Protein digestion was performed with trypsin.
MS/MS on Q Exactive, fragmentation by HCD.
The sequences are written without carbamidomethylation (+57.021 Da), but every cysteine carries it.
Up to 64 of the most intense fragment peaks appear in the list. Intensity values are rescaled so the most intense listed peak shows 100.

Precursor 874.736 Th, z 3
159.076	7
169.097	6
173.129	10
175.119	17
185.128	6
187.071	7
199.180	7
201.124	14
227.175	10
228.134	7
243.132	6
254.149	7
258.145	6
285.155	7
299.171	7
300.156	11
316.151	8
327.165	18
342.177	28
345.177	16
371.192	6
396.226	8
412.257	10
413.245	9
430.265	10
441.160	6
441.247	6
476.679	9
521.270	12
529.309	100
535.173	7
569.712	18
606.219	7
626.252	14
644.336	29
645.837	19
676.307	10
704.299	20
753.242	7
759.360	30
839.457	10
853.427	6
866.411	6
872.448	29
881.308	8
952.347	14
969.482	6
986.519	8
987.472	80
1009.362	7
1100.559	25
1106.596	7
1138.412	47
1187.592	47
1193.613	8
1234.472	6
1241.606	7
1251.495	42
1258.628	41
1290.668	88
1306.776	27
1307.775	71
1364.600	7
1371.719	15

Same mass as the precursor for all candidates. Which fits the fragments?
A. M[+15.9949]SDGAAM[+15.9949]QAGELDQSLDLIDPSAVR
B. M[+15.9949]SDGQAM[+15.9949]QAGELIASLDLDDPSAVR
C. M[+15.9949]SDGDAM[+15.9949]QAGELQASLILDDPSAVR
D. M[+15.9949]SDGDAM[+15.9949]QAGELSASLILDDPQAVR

The answer is M[+15.9949]SDGQAM[+15.9949]QAGELIASLDLDDPSAVR, option B. Tally of matched b and y ions: 4 for A, 16 for B, 5 for C and 1 for D.

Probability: 0.99
Peak annotations:
  159.08 AS internal
  173.13 SL-28 internal
  175.12 y1
  185.13 IA internal
  187.07 GE internal
  199.18 LI-28 internal
  201.12 SL internal
  227.18 LI internal
  243.13 EL internal
  258.15 SAV internal
  300.16 GEL internal
  316.15 SLD internal
  371.19 AGEL internal
  529.31 y5
  606.22 b6
  644.34 y6
  759.36 y7
  872.45 y8
  881.31 b8
  952.35 b9
  987.47 y9
  1009.36 b10
  1100.56 y10
  1138.41 b11
  1187.59 y11
  1234.47 b12-17
  1241.61 y12-17
  1251.50 b12
  1258.63 y12
  1371.72 y13